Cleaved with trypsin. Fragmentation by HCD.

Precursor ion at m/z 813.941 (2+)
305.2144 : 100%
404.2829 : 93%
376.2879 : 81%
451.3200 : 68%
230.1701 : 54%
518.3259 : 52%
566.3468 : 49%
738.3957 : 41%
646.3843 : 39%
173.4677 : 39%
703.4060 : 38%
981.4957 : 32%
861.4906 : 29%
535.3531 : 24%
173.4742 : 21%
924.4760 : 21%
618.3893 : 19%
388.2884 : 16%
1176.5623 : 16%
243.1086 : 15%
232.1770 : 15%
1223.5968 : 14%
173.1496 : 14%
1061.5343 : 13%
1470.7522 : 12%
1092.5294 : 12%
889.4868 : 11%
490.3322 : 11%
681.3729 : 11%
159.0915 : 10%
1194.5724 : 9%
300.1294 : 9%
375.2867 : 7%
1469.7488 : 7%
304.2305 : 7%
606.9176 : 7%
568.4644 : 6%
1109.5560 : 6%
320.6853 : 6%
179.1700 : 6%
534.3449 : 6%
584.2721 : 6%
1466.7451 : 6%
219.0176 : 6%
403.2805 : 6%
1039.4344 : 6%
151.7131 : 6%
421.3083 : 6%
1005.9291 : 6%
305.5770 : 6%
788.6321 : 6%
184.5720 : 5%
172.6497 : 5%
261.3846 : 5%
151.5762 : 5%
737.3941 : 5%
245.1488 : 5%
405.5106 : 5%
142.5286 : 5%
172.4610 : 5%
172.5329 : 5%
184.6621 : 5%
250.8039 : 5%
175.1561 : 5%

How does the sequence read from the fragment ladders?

The neutral mass of the precursor (m/z 813.941, 2+) is 1625.867 Da.

Beginning at water plus a proton (19.018), read the y ions from the C-terminus:
y1 451.3200: +432.3022 = K(+304.21)
y2 566.3468: +115.0268 = D
y3 681.3729: +115.0261 = D
y4 738.3957: +57.0228 = G
y5 924.4760: +186.0803 = W
y6 981.4957: +57.0197 = G
y7 1109.5560: +128.0603 = Q
y8 1223.5968: +114.0408 = N
End of the y ladder to MH+: 403.28 = V with the terminal +304.21

b ions, from the N-terminus, starting at a proton (1.007):
b1 404.2829: +403.2756 = V with the terminal +304.21
b2 518.3259: +114.0430 = N
b3 646.3843: +128.0584 = Q
b4 703.4060: +57.0217 = G
b5 889.4868: +186.0808 = W
b7 1061.5343: +172.0475 = a gap consistent with D + G
b8 1176.5623: +115.0280 = D
From the last b ion to the whole peptide (MH+, less water): 432.30 = K(+304.21)

So the match is [+304.2054]-VNQGWGDDK[+304.2054], and its mass works out to 1625.862 Da.

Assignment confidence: almost certain, 99%
Peak identities: {"y1": 451.3200, "y2": 566.3468, "y3": 681.3729, "y4": 738.3957, "y5": 924.4760, "y6": 981.4957, "y7": 1109.5560, "y8": 1223.5968, "b1": 404.2829, "b2": 518.3259, "b3": 646.3843, "b4": 703.4060, "b5": 889.4868, "b7": 1061.5343, "b8": 1176.5623, "y7-NH3": 1092.5294, "a1": 376.2879, "a2": 490.3322, "a3": 618.3893, "a5": 861.4906, "int(NQ)": 243.1086, "int(NQG)": 300.1294, "imm. W": 159.0915, "cleaved tag": 305.2144}